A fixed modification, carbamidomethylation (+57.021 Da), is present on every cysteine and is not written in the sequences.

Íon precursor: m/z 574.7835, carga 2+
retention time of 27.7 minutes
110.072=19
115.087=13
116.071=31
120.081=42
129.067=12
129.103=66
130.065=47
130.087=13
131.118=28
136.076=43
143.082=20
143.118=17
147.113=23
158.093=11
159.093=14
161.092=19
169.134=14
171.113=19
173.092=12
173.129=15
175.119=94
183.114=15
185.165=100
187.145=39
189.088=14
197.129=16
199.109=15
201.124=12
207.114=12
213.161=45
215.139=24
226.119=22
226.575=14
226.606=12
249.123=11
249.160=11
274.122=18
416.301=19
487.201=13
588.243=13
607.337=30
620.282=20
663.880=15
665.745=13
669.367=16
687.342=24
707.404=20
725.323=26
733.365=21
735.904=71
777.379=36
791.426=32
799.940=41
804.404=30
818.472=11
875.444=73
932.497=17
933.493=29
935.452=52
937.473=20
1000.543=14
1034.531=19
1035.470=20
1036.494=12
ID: ICAAINMAER
Chance of being right: 0.99
Formula: C46H81N15O15S2
Calculated monoisotopic mass: 1147.5478 Da
Precursor mass error: +4.0 ppm
Cleavages seen: 6 of 9
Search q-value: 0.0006
Measured neutral mass: 1147.552 Da
Fragment matches: {"y1-NH3": 158.093, "y1": 175.119, "b2": 274.122, "y5": 620.282, "y6": 733.365, "y7": 804.404, "y8": 875.444, "y9": 1035.470}

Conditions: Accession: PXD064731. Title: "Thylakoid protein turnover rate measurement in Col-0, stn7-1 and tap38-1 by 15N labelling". The sample analysed here came from Arabidopsis thaliana. The peptides result from digestion with trypsin. MS instrument: Orbitrap Exploris 240 | fragmentation: HCD.